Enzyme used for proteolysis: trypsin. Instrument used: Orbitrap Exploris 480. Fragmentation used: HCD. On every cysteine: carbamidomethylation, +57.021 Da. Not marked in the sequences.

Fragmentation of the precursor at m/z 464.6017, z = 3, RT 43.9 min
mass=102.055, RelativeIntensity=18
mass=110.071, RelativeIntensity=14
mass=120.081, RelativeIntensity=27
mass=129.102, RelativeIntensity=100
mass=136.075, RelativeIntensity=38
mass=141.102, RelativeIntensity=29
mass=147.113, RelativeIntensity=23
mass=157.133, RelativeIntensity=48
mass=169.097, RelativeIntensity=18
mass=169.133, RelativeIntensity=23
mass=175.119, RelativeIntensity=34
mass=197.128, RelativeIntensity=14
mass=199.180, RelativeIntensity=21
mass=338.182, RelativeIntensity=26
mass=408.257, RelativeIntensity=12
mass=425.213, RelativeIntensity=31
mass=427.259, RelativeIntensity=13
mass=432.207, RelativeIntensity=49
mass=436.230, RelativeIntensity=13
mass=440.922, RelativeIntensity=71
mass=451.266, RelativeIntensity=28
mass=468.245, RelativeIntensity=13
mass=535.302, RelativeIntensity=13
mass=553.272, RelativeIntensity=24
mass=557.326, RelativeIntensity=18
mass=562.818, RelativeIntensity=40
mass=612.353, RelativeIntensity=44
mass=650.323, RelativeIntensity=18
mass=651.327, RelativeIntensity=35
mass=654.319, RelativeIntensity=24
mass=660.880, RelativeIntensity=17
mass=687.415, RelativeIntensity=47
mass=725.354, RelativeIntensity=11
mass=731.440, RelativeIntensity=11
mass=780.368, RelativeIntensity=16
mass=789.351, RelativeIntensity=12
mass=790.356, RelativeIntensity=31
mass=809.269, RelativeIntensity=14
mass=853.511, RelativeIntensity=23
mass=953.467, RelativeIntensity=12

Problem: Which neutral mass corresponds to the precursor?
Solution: Computed: 1390.783 Da. Method: (m/z − 1.00728) × 3.

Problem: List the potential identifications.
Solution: APVAEAPKAPIAEK
ID confidence: confident, 99%

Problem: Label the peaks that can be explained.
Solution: 102.055 immonium E, 129.102 y1-H2O, 141.102 a2, 147.113 y1, 169.097 b2, 427.259 y8^2, 440.922 y13^3, 468.245 b5, 557.326 y5, 562.818 y11^2, 612.353 y12^2, 660.880 y13^2, 853.511 y8
Further peaks fit a co-eluting peptide: AIEKDLATQYSR (3+), giving 175.119 y1, 425.213 y3, 553.272 y4, 654.319 y5, 725.354 y6, 953.467 y8